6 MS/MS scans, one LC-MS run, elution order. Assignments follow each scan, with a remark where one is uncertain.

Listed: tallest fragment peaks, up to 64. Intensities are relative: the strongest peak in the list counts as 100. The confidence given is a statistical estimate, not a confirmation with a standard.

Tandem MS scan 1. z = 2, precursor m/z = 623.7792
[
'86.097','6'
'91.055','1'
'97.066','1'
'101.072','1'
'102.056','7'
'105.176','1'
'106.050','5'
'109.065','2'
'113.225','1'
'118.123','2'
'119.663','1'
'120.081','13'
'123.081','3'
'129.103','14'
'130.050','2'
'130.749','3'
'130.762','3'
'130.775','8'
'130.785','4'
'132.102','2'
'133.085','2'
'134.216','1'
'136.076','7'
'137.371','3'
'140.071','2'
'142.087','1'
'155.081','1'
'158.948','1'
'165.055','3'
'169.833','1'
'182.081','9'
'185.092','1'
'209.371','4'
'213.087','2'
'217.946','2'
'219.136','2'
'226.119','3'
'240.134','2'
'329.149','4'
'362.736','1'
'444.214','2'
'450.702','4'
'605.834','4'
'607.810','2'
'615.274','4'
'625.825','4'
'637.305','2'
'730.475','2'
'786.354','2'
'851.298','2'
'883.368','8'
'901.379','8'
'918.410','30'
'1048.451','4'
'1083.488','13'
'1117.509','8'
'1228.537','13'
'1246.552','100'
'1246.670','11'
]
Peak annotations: no assignments
Peptide call: unidentified

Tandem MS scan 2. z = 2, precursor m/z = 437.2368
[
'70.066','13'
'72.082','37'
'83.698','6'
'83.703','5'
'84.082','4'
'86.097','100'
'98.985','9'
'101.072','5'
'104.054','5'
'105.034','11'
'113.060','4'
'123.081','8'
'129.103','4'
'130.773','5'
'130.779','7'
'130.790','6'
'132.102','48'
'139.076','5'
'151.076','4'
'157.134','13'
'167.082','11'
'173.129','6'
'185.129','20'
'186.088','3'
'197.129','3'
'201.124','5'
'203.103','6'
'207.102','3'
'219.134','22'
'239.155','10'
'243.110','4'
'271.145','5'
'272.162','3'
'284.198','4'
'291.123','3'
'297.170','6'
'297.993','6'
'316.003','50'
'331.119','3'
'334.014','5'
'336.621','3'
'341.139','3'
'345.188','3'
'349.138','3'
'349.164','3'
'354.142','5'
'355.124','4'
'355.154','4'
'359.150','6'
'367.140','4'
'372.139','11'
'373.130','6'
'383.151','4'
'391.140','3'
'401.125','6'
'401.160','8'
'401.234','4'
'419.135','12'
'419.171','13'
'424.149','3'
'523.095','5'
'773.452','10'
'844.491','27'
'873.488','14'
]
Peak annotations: no assignments
Peptide call: no confident match

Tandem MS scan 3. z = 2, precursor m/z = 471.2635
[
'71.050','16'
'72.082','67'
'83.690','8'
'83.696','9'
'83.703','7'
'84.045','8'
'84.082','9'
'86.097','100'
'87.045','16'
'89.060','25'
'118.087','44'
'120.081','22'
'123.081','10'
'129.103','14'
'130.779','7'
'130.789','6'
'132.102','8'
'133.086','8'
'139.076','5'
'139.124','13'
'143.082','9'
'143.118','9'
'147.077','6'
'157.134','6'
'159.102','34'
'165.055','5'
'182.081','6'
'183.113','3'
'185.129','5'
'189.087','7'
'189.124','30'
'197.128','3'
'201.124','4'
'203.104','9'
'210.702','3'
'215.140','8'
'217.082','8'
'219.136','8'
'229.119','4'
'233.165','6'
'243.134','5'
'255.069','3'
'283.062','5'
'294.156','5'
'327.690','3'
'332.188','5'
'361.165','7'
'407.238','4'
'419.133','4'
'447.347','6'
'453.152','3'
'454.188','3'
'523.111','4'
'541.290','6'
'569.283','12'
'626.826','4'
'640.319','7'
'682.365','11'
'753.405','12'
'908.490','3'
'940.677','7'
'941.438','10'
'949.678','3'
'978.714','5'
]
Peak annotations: 86.097 [imm(L/I)] | 72.082 [imm(V)] | 118.087 [y(1)] | 189.124 [y(2)] | 120.081 [imm(F)] | 753.405 [b(7)] | 569.283 [b(5)] | 682.365 [b(6)] | 143.082 [internal-AA] | 84.045 [imm(Q-NH3)] | 157.134 [internal-IA-CO] | 541.290 [a(5)] | 294.156 [internal-HGV] | 185.129 [internal-IA] | 407.238 [internal-HGVI]
Peptide call: FQHGVIAAV [likely]

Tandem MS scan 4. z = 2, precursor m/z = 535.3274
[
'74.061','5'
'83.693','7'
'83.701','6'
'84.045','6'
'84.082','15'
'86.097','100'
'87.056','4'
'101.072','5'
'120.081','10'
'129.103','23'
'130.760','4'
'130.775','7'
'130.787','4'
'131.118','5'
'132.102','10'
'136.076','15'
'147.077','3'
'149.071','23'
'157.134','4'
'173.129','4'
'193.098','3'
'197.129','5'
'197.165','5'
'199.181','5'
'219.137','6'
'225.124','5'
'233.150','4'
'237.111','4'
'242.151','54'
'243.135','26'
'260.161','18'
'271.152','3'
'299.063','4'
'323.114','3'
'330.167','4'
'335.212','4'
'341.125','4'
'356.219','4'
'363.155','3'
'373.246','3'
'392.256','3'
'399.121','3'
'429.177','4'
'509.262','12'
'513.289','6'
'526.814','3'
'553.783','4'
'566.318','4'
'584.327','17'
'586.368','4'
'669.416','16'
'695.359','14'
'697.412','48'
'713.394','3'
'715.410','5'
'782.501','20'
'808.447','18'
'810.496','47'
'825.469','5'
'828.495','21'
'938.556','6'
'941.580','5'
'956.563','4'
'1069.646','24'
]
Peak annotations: 86.097 [imm(L/I)] | 242.151 [y(2)-H2O] | 697.412 [b(6)] | 810.496 [b(7)] | 243.135 [y(2)-NH3] | 1069.646 [parent] | 782.501 [a(7)] | 260.161 [y(2)] | 584.327 [b(5)] | 669.416 [a(6)] | 84.082 [imm(K-NH3)] | 132.102 [y(1)] | 84.045 [imm(Q-NH3)] | 513.289 [b(4)] | 938.556 [b(8)] | 101.072 [imm(Q)] | 356.219 [y(3)-NH3] | 87.056 [a(1)] | 566.318 [b(5)-H2O] | 373.246 [y(3)] | 526.814 [parent-NH3^2] | 271.152 [b(2)]
Peptide call: NRNKAILQL [very likely]
Formula: C46H84N16O13 | Monoisotopic mass: 1068.6404 Da | Bond coverage: 6 of 8

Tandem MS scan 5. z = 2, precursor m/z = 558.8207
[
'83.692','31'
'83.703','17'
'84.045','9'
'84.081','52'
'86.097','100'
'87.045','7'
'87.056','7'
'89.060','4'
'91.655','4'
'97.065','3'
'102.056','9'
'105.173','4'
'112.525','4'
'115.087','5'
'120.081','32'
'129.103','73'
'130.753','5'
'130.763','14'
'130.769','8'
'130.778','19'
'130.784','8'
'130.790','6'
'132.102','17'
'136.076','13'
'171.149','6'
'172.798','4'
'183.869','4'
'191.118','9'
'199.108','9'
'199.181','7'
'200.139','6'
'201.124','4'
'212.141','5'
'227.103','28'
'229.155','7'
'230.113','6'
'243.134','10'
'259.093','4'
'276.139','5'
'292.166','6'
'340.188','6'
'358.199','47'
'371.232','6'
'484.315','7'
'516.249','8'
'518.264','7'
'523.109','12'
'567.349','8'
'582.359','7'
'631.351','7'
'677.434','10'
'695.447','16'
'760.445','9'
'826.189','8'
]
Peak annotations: no assignments
Peptide call: no confident match

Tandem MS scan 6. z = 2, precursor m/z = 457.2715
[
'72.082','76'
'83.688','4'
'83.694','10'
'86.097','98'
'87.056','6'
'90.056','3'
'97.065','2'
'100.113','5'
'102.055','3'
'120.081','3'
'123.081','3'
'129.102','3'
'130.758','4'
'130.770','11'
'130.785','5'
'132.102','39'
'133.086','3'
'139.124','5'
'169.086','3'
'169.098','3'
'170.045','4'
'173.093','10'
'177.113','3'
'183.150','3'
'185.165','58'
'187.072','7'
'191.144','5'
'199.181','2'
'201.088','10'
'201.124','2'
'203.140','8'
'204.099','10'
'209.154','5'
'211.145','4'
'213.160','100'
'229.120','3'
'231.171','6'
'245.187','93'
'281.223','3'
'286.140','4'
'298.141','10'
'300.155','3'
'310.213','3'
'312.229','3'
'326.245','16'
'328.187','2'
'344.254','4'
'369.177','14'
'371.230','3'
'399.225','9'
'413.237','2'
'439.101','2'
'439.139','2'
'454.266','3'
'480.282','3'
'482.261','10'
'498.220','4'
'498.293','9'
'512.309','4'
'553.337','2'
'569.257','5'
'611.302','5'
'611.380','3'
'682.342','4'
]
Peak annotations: no assignments
Peptide call: unknown

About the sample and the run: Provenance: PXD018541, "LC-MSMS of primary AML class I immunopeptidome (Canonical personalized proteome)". Species sampled: Homo sapiens. Sample conditions: material: leukemic blasts; clinical group: acute myeloid leukemia; extract: MHC class I peptides. No protease digestion was performed before the peptides were measured. MS used: Q Exactive HF.